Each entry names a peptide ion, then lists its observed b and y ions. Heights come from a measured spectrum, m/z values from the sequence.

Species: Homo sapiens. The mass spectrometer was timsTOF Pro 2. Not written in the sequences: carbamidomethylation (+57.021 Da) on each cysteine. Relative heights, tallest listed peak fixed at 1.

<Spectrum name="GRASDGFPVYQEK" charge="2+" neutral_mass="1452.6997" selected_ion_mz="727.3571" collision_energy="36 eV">
<masses>404.2140 487.2259 567.2773 691.3158 763.3985 887.4370 910.4669 967.4883 1050.5004</masses>
<heights>1.00 0.60 0.44 0.39 0.22 0.50 0.47 0.63 0.46</heights>
<ion>"y3" "b5" "y4" "b7" "y6" "b9" "y7" "y8" "b10"</ion>
</Spectrum>

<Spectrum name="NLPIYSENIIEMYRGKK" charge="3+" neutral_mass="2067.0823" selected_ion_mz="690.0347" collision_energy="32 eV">
<masses>228.1343 325.1870 332.2292 438.2711 601.3344 626.3475 651.3937 690.8688 734.3848 782.4341 815.9165 817.4091 868.9374 872.4586 911.4767 920.9849 977.5270 1024.5608 1137.6449 1251.6877</masses>
<heights>0.48 0.36 0.50 0.37 0.54 0.12 0.32 0.50 0.33 0.51 0.96 1.00 0.48 0.34 0.76 0.94 0.26 0.50 0.28 0.19</heights>
<ion>"b2" "b3" "y3" "b4" "b5" "y10(2+)" "y5" "y11(2+)" "y12(2+)" "y6" "y13(2+)" "b7" "b14(2+)" "y14(2+)" "y7" "y15(2+)" "y16(2+)" "y8" "y9" "y10"</ion>
</Spectrum>

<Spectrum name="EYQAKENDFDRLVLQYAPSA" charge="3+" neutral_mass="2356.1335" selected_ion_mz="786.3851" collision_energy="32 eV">
<masses>274.1397 345.1768 421.1718 508.2402 636.2988 749.3828 755.3521 804.8863 804.9045 861.4283 925.4576 1006.9893 1042.5078</masses>
<heights>0.12 0.29 0.28 0.25 0.24 0.17 0.43 0.21 0.27 0.19 0.33 0.25 1.00</heights>
<ion>"y3" "y4" "b3" "y5" "y6" "y7" "b12(2+)" "b13(2+)" "y14(2+)" "b14(2+)" "b15(2+)" "b16(2+)" "b17(2+)"</ion>
</Spectrum>

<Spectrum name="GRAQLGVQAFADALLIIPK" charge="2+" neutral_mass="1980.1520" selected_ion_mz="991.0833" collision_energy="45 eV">
<masses>244.1656 285.1670 357.2496 470.3337 526.3096 583.4178 682.3995 696.5018 767.5389 810.4581 881.4952 882.5659 1028.5636 1099.6007 1100.6714 1171.7085 1214.6277 1285.6648 1398.7488 1511.8329 1568.9410 1624.9170</masses>
<heights>0.77 0.87 0.26 1.00 0.16 0.72 0.96 0.47 0.65 0.47 0.06 0.64 0.17 0.41 0.56 0.34 0.38 0.15 0.54 0.17 0.31 0.20</heights>
<ion>"y2" "b3" "y3" "y4" "b5" "y5" "b7" "y6" "y7" "b8" "b9" "y8" "b10" "b11" "y10" "y11" "b12" "b13" "b14" "b15" "y15" "b16"</ion>
</Spectrum>

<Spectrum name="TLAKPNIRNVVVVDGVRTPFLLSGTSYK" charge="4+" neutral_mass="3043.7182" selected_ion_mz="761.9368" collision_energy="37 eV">
<masses>286.1761 310.1761 397.2082 414.2711 508.2766 554.3353 555.2773 556.8030 603.8695 625.3668 642.3093 653.4037 755.3934 760.4514 763.4223 820.9358 838.4963 868.4775 870.4700 969.5384 1089.1313 1154.1447 1213.6464 1324.7660 1369.7474</masses>
<heights>0.90 0.50 0.92 0.54 0.80 1.00 0.59 0.91 0.71 0.48 0.93 0.47 0.41 0.56 0.55 0.61 0.69 0.56 0.50 0.70 0.67 0.47 0.31 0.46 0.62</heights>
<ion>"b3" "y2" "y3" "b4" "y9(2+)" "b10(2+)" "y5" "y10(2+)" "b11(2+)" "b6" "y6" "b12(2+)" "y7" "b14(2+)" "y14(2+)" "y15(2+)" "b16(2+)" "y8" "y16(2+)" "y18(2+)" "b20(2+)" "y21(2+)" "y11" "b25(2+)" "y12"</ion>
</Spectrum>

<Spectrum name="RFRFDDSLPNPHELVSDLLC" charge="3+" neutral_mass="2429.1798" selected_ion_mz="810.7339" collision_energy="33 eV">
<masses>292.1326 361.6903 419.2037 519.2618 520.2436 624.8096 673.3360 706.3440 722.3733 741.8655 819.4280 837.4002 862.9288 912.4630 948.4706 955.9790 1070.0345 1085.5295 1126.5765 1182.5823</masses>
<heights>0.86 0.55 0.81 0.06 0.44 0.86 1.00 0.42 0.39 0.60 0.38 0.45 0.84 0.69 0.29 0.73 0.55 0.35 0.75 0.42</heights>
<ion>"y2" "b5(2+)" "b6(2+)" "b8(2+)" "y4" "b10(2+)" "b11(2+)" "y6" "b5" "b12(2+)" "y7" "b6" "b14(2+)" "b15(2+)" "y8" "b16(2+)" "b18(2+)" "y9" "b19(2+)" "y10"</ion>
</Spectrum>